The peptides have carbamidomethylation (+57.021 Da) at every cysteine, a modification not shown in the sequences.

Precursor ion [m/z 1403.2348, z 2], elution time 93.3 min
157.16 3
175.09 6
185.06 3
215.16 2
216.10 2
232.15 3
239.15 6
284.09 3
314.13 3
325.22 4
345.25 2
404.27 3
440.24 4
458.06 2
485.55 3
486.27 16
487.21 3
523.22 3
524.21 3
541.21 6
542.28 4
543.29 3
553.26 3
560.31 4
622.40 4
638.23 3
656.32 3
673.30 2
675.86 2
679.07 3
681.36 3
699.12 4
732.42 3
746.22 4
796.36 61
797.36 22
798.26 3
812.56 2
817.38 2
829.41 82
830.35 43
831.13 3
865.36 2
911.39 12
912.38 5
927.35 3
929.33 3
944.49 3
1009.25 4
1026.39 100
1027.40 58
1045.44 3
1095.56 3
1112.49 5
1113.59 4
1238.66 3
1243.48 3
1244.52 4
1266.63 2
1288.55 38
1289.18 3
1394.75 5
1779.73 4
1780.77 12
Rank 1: DDVRPLNTDPNILVMPADGVISQLGR
Certainty: 99%
Modified residues: none
Elemental formula: C120H201N35O40S
Intensity explained: 64%
Backbone bonds with an ion: 14 of 25
Neutral mass: 2804.455 Da
Assigned peaks:
| m/z | ion |
|---|---|
| 175.09 | y1 |
| 232.15 | y2 |
| 345.25 | y3 |
| 486.27 | b4 |
| 487.21 | b4 M+1 |
| 560.31 | y5 |
| 656.32 | y6-NH3 |
| 673.30 | y6 |
| 829.41 | y8 |
| 830.35 | y8 M+1 |
| 911.39 | b8 |
| 912.38 | b8 M+1 |
| 927.35 | y9-NH3 |
| 944.49 | y9 |
| 1026.39 | b9 |
| 1027.40 | b9 M+1 |
| 1112.49 | y11 |
| 1113.59 | y11 M+1 |
| 1238.66 | y23^2+ |
| 1243.48 | y12 |
| 1288.55 | y24^2+ |

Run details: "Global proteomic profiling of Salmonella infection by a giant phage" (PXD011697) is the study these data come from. The analysed material came from Salmonella phage SPN3US. Experimental condition: material: cells; medium: M9CA medium with glucose. Proteolysis was carried out with trypsin. Measurements were performed with Orbitrap Fusion Lumos as the instrument. Low-resolution MS/MS; allow 0.5 m/z on fragment masses.